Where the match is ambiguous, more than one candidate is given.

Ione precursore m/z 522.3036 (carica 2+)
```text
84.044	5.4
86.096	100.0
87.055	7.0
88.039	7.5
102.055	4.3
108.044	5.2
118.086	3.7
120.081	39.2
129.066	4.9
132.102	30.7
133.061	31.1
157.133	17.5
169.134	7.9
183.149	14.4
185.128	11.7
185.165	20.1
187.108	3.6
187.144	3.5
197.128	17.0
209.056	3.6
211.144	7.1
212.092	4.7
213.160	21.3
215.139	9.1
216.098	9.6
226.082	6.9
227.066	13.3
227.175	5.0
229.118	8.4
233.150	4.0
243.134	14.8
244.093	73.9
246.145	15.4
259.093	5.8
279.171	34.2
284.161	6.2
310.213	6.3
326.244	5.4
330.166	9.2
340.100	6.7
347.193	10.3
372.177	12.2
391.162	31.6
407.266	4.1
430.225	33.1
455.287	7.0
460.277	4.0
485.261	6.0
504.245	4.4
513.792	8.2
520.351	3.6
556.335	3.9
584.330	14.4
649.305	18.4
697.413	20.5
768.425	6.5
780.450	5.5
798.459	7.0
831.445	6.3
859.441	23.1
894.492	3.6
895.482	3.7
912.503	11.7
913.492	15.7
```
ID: VLLEEITNL
Match confidence: 99%
Lower-ranked matches: none
Chemical formula: C47H82N10O16 | Theoretical neutral mass: 1042.5910 Da | Bond coverage: 7 of 8 | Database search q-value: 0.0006 | Protein: WD repeat-containing protein 36 (WDR36, Q8NI36) | Residues whose order the peaks leave open: V1-L2
Interpreted peaks:
132.102 → y1
246.145 → y2
347.193 → y3
460.277 → y4
831.445 → y7
213.160 → b2
326.244 → b3
455.287 → b4
584.330 → b5
697.413 → b6
798.459 → b7
912.503 → b8
229.118 → y2-NH3
330.166 → y3-NH3
780.450 → b7-H2O
894.492 → b8-H2O
895.482 → b8-NH3
185.165 → a2
556.335 → a5
513.792 → parent-NH3²⁺
372.177 → int(LEE)
485.261 → int(LLEE)
84.044 → immonium E-H2O
86.096 → immonium L/I
87.055 → immonium N
102.055 → immonium E

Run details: Derived from Homo sapiens. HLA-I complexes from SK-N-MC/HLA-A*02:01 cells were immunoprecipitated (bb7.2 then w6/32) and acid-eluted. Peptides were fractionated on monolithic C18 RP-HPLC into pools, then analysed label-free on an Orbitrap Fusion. Sample conditions: run type: fraction series; strain: SK-N-MC expressing HLA-A*02:01; material: cells; health: Ewing sarcoma; treatment: interferon gamma; dose: 100 IU/mL; time: 24 h; extract: HLA class I peptides (bb7.2 immunoprecipitation); fraction: 1. Measurement was carried out with no protease digestion. The instrument was Orbitrap Fusion, and the fragmentation method was HCD.